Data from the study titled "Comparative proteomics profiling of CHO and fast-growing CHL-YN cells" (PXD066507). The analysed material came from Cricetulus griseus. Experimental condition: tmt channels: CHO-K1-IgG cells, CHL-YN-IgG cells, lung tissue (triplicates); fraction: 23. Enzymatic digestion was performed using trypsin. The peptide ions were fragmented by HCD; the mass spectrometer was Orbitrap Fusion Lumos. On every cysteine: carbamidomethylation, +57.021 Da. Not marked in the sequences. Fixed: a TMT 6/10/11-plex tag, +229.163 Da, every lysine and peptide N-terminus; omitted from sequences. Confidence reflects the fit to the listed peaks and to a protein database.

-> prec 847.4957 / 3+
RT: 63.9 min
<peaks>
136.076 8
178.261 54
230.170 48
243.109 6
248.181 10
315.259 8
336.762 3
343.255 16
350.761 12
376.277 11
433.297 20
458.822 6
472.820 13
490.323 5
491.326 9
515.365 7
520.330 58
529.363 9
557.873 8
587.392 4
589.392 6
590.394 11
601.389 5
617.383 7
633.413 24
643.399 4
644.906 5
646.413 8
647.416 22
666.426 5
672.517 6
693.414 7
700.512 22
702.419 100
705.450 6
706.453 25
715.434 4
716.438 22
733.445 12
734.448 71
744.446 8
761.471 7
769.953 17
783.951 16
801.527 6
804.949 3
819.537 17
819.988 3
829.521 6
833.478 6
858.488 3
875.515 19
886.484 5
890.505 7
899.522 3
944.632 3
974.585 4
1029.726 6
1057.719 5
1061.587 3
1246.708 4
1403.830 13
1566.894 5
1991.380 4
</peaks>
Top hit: LKPFLGSSDYVNQISGK [almost certain, 99%]
Modified residues: only the fixed ones | Molecular formula: C108[13C]12H193N24[15N]3O32 | Calculated monoisotopic mass: 2539.4619 Da | Error: +1.3 ppm | Bonds covered: 15 of 16 | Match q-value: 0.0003 | Neutral mass: 2539.465 Da | Stretches of unproven order: P3-F4
Fragment assignments: Imm-Y = 136.076; whole tag = 230.170; internal-NQ = 243.109; a1 = 315.259; b1 = 343.255; b2++ = 350.761; y1 = 376.277; y2 = 433.297; b4++ = 472.820; y3 = 520.330; b5++ = 529.363; b6++ = 557.873; b7++ = 601.389; y4 = 633.413; b8++ = 644.906; a2 = 672.517; b9-H2O++ = 693.414; b2 = 700.512; b9++ = 702.419; y5-NH3 = 744.446; y5 = 761.471; b10++ = 783.951; b11++ = 833.478; y6-NH3 = 858.488; y6 = 875.515; b12++ = 890.505; b4 = 944.632; y7 = 974.585; a5 = 1029.726; b5 = 1057.719; b9 = 1403.830; b10 = 1566.894